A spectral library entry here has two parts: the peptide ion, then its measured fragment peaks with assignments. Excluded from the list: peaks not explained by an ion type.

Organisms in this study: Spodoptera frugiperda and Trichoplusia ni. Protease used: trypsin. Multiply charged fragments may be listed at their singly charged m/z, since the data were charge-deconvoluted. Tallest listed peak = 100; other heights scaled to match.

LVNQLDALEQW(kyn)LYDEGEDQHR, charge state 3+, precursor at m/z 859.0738
110.072	6	H immonium
136.076	24	Y immonium
175.119	55	y1
185.129	9	internal AL
185.165	100	a2
187.071	12	internal DA
213.160	39	b2
214.119	7	internal VN
215.139	9	internal LE-CO
229.118	8	internal LD
240.098	17	internal EQ-H2O
243.109	60	internal NQ
243.134	10	internal LE
258.109	8	internal EQ
300.156	27	internal LDA
312.179	17	y2
319.140	12	internal QW(kyn)
327.203	12	b3
356.192	15	internal NQL
429.201	7	internal DALE
440.238	47	y3
455.259	10	b4
471.218	10	internal NQLD
555.265	20	y4
741.326	50	y6
852.356	18	y7-H2O
870.370	54	y7
985.397	72	y8
1148.460	87	y9
1261.539	52	y10
1433.612	8	y11-H2O
1451.624	12	y11
1561.660	11	y12-H2O
1579.681	18	y12
1691.715	7	y13-NH3
1708.724	15	y13
1821.811	7	y14
Estimated confidence: good, 90%

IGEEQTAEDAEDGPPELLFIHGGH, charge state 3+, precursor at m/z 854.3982
110.072	46	H immonium
120.081	23	F immonium
127.087	20	internal GP-CO
155.082	15	internal GP
156.077	42	y1
159.077	18	internal GE-CO
171.113	27	b2
173.092	16	internal TA
187.071	32	internal GE
201.087	18	internal AE
213.101	17	y2
227.101	15	internal PE
240.098	12	internal EQ-H2O
245.075	10	internal ED
252.109	11	y3-H2O
258.109	19	internal EQ
259.092	10	internal EE
270.120	52	y3
298.104	12	internal GEE-H2O
300.154	22	b3
316.114	42	internal GEE
324.155	21	internal PPE
340.185	10	internal PEL
407.179	95	y4
520.264	34	y5
557.257	12	b5
667.331	55	y6
729.342	13	b7
780.417	41	y7
893.504	23	y8
973.408	14	b9
1022.542	13	y9
1119.594	100	y10
1216.650	96	y11
1273.671	29	y12
Estimated confidence: firm, 99%

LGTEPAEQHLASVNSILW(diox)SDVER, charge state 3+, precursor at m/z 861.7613
110.071	36	H immonium
143.118	9	a2
159.076	10	internal GT
169.097	11	internal PA
171.113	28	b2
173.129	11	internal SI-CO
175.119	56	y1
199.180	23	internal IL-CO
201.123	15	internal SI
202.082	11	internal NS
203.102	11	internal TE-CO
213.087	21	internal TE-H2O
227.175	16	internal IL
229.118	15	internal VE
231.097	12	internal TE
251.150	11	internal HL
254.149	34	b3-H2O
272.160	29	b3
298.138	13	internal EPA
383.192	36	b4-H2O
401.203	17	b4
403.230	32	y3
426.197	12	internal PAEQ
518.252	9	y4
563.256	23	internal PAEQH
605.288	35	y5
676.337	26	internal PAEQHL
806.327	30	y6-NH3
823.356	46	y6
936.441	100	y7
1049.529	37	y8
1136.557	33	y9
1250.599	48	y10
1436.697	31	y12
1507.739	54	y13
2183.063	35	y19
Estimated confidence: good, 90%